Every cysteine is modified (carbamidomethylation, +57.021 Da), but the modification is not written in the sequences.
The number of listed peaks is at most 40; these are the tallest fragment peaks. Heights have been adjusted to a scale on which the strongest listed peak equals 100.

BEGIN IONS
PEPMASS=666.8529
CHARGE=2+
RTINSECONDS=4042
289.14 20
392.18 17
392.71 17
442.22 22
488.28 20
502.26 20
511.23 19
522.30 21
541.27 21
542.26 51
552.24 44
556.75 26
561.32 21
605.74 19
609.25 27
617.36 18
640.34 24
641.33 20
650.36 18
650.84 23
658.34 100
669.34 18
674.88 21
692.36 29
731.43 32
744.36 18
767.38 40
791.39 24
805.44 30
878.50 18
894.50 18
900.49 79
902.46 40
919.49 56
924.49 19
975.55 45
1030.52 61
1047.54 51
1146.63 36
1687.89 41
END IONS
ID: WVQNLMTVVDK [99%]
Mods: none; Formula: C60H97N15O17S; Error: +0.4 ppm; Intensity explained: 37%; Cleavages seen: 6 of 10; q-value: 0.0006; Order taken from the database: T7-K11
Peak labels:
y5	561.32
y6	692.36
y7	805.44
y8	919.49
y9	1047.54
y10	1146.63
b5	641.33
y8-NH3	902.46
y9-NH3	1030.52
b4-NH3	511.23
prec-NH3++	658.34

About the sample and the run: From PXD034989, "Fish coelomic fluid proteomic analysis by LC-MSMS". Proteolysis: trypsin. Instrument used: timsTOF Pro.